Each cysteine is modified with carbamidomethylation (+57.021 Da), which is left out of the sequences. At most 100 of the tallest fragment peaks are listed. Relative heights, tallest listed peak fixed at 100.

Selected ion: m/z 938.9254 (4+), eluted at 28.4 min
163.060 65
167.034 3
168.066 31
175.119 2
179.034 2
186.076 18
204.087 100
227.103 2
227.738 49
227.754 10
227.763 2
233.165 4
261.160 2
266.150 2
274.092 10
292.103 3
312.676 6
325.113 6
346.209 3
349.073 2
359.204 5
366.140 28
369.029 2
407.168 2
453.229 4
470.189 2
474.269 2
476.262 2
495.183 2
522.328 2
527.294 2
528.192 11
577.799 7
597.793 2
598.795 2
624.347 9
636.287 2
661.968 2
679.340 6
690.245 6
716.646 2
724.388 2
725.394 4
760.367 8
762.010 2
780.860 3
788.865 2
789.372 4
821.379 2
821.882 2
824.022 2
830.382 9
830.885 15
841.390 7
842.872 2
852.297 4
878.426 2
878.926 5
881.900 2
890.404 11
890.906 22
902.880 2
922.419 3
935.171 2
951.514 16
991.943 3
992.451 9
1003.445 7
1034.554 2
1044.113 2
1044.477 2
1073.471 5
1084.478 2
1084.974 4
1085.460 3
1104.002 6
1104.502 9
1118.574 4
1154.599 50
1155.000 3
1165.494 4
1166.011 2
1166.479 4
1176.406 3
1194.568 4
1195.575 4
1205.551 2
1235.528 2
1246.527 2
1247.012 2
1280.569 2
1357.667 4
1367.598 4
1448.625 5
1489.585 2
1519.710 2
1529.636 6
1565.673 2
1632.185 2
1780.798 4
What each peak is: 175.119 y1, 312.676 y6²⁺, 359.204 y3, 527.294 y5, 597.793 y11²⁺, 624.347 y6, 725.394 y7, 842.872 b16²⁺, 1194.568 y11, 1195.575 y11 iso1, 1780.798 b34-H2O²⁺
Proposed sequence: LAEGEEEKPEPDGSSEESISTVEEPENETPPAPSR, toss-up, 60%; else none of these, toss-up, 40%
Measured neutral mass: 3751.672 Da

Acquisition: The protein sample was treated with trypsin for digestion. Fragmentation by HCD.